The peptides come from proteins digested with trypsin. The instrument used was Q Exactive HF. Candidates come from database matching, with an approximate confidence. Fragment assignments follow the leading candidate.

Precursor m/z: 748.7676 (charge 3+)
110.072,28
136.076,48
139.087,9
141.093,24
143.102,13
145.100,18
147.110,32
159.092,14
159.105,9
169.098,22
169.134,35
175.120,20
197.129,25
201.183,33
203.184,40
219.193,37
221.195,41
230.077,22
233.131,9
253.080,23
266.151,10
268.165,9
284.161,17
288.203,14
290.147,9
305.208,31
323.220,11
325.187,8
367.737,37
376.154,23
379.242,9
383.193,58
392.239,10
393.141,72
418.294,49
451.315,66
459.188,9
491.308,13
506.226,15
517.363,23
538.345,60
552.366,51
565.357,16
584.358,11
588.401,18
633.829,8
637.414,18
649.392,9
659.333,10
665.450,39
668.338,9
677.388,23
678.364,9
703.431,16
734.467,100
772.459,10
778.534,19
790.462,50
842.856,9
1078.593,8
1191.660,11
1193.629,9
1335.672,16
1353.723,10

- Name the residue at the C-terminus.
  Lysine (K).

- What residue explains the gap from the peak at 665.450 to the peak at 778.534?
  Delta = 113.084; match: leucine or isoleucine (L/I) (residue mass 113.084).

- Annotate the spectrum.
  136.076 immonium Y, 418.294 b1, 451.315 y1, 517.363 b2, 552.366 y2, 588.401 b3, 665.450 y3, 703.431 b4, 772.459 b5-18, 778.534 y4, 790.462 b5, 1335.672 b10-18

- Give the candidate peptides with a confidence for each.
  (itraq8)-LVAN(deam)SPYDTSLIITK(itraq8) (confident)

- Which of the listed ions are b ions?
  b1, b2, b3, b4 and b5.

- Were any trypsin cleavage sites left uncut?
  No, none.

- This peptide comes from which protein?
  15-oxoprostaglandin 13-reductase (C7M84_010563, A0A3R7QLD0), residues 210 to 224.

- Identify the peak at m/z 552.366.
  That's y2 at m/z 552.366, in other words the last 2 residues (TK), charge 1+.